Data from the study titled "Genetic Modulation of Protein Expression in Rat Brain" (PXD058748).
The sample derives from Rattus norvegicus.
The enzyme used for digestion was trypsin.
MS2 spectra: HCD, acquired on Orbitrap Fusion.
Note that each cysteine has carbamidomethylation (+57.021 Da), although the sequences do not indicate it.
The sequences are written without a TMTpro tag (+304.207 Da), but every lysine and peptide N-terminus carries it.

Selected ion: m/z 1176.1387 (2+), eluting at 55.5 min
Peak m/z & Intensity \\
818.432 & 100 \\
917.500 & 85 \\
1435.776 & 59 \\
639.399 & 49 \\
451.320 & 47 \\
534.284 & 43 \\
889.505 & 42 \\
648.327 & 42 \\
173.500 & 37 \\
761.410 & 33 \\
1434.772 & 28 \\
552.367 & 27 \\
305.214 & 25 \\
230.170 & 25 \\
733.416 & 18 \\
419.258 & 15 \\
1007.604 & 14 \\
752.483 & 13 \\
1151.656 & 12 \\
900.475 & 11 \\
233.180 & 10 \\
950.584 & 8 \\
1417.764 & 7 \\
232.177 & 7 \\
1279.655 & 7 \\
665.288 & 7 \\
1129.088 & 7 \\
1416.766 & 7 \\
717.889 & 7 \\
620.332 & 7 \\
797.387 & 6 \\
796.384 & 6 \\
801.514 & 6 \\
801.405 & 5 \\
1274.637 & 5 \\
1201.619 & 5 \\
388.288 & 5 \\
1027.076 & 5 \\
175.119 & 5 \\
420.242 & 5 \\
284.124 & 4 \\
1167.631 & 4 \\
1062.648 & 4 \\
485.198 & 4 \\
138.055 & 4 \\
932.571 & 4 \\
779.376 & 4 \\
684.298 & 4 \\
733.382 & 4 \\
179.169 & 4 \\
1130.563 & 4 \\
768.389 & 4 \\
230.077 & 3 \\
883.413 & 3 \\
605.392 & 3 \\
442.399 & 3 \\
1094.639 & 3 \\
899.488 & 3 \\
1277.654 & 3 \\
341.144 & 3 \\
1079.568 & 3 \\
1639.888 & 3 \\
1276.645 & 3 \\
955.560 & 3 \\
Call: NDNLGVPGEGSGPTLSTK
Est. probability: 99%
Modified residues: only the fixed ones
Precursor mass error: +0.1 ppm
Explained intensity: 72%
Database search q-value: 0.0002
Species: Rattus norvegicus
Precursor neutral mass: 2350.263 Da
Residues the ladder does not order: P7-E9, P13-T14
Fragment matches:
  230.077 internal DN
  284.124 internal PGE
  305.214 intact tag
  341.144 internal PGEG
  419.258 b1
  451.320 y1
  485.198 internal PGEGSG
  534.284 b2
  552.367 y2
  620.332 a3
  639.399 y3
  648.327 b3
  717.889 y12++
  733.416 a4
  752.483 y4
  761.410 b4
  801.405 b5-NH3
  818.432 b5
  889.505 a6
  899.488 b6-H2O
  900.475 b6-NH3
  917.500 b6
  932.571 y6-H2O
  950.584 y6
  1007.604 y7
  1094.639 y8
  1151.656 y9
  1167.631 parent-NH3++
  1416.766 y12-H2O
  1417.764 y12-H2O M+1
  1434.772 y12